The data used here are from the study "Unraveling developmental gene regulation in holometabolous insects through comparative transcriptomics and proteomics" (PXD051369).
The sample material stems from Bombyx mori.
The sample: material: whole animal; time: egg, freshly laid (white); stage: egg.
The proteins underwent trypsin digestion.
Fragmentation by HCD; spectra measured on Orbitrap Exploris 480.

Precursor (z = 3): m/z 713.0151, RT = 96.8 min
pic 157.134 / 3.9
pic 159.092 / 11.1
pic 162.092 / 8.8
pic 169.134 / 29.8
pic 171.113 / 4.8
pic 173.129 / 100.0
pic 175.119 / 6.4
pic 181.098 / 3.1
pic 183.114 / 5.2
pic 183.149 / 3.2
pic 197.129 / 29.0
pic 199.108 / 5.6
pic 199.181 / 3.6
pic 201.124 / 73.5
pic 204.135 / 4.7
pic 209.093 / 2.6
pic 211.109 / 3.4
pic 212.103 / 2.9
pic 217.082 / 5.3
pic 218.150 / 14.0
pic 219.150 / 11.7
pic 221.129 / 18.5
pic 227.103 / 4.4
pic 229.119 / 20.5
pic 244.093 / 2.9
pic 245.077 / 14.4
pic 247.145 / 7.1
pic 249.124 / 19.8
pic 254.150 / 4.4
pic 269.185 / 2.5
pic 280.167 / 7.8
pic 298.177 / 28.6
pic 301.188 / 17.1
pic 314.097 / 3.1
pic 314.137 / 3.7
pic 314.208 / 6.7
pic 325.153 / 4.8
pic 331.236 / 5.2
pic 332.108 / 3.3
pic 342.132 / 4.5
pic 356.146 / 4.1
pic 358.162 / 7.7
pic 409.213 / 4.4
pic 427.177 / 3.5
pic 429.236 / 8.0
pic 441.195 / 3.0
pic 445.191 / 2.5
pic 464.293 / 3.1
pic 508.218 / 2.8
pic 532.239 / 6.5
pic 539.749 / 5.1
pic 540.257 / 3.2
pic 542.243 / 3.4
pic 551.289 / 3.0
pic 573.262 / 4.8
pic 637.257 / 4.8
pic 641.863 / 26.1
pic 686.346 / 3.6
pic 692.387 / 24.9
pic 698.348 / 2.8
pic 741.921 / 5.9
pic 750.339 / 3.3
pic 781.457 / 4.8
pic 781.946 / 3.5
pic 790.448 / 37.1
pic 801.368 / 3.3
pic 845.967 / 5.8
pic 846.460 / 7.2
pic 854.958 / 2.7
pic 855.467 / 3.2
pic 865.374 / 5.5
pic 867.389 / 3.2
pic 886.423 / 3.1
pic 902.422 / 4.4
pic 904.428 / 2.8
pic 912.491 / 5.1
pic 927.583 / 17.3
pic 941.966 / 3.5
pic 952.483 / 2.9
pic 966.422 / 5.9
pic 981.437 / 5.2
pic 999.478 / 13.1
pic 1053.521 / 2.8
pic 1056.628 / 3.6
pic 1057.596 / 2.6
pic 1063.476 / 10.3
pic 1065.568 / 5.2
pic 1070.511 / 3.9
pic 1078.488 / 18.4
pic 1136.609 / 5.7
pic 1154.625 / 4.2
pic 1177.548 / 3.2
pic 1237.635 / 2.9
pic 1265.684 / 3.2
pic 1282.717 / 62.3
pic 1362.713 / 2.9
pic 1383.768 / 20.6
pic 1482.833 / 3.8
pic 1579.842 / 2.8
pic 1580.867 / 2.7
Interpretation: FVVDLQDSVAPTDIEEGM[Oxidation]R
ID confidence: fairly confident, 90%
Modifications: oxidation on M18 | Precursor mass error: +8.9 ppm | Cleavages seen: 9 of 18 | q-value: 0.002 | From protein: 26S proteasome regulatory subunit 7 (101744256, A0A8R1WIX3) | Taxon: Bombyx mori | Order not shown by the fragments: F1-V2, V3-S8, V9-A10, E16-M18
Peak labels: 175.119 [y1]; 219.150 [a2]; 247.145 [b2]; 508.218 [y4]; 532.239 [y9^2+]; 573.262 [y5-CH4SO]; 637.257 [y5]; 686.346 [y6-CH4SO]; 750.339 [y6]; 801.368 [y7-CH4SO]; 865.374 [y7]; 886.423 [b8-H2O]; 902.422 [y8-CH4SO]; 904.428 [b8]; 966.422 [y8]; 999.478 [y9-CH4SO]; 1063.476 [y9]; 1070.511 [y10-CH4SO]
Likely co-fragmented peptide: SLLDEPVTPEEPRPFVLAK (3+, m/z 713.06): 201.124 [b2]; 218.150 [y2]; 314.208 [b3]; 331.236 [y3]; 429.236 [b4]; 927.583 [y8]; 1282.717 [y11]; 1383.768 [y12]; 1482.833 [y13]